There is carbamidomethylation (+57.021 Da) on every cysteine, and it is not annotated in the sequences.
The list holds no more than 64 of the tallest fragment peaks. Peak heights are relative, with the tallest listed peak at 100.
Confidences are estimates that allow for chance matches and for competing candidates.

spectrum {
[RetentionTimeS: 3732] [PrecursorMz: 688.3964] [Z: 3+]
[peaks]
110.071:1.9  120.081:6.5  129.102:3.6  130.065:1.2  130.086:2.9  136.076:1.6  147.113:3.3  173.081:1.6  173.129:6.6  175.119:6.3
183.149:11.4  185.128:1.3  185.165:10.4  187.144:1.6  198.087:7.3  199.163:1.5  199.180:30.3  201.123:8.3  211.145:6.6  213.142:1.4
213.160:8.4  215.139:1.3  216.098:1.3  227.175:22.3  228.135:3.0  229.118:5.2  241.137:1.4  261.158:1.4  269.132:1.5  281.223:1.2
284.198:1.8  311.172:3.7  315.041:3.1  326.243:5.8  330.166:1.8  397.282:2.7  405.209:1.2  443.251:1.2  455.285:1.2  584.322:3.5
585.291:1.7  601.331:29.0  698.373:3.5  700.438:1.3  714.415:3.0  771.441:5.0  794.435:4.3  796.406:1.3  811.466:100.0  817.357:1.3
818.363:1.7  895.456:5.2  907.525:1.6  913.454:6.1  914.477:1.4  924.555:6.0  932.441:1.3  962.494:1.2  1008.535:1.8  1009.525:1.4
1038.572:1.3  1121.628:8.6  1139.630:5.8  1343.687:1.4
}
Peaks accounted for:
y_1 +R 175.119
y_3 +TE 405.209
y_5 +PV 601.331
y_6 +L 714.415
b_2 +LI 227.175
b_3 +V 326.243
b_4 +E 455.285
b_6 +EN 698.373
b_10 1139.630
b_7-NH3 794.435
b_10-H2O 1121.628
a_2 199.180
internal VT-CO 173.129
internal LP-CO 183.149
internal IV-CO 185.165
internal TL-CO 187.144
internal NT-H2O 198.087
internal VT 201.123
internal LP 211.145
internal IV 213.160
internal TL 215.139
internal NT 216.098
internal NL 228.135
internal VE 229.118
internal VTE 330.166
Peptide matches:
1) LIVEENLLNTLPLPVTER [99%]
Mass error: -0.0 ppm
Share of listed intensity explained: 51%
Protein match: Volume-regulated anion channel subunit LRRC8B (LRRC8B, Q6P9F7)
Location: 778-795
Observed mass: 2062.167 Da
Order taken from the database: E5-N6, L7-T10, L11-P12, P14-V15, T16-E17

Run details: The analysed material came from Homo sapiens. Fragmented using HCD.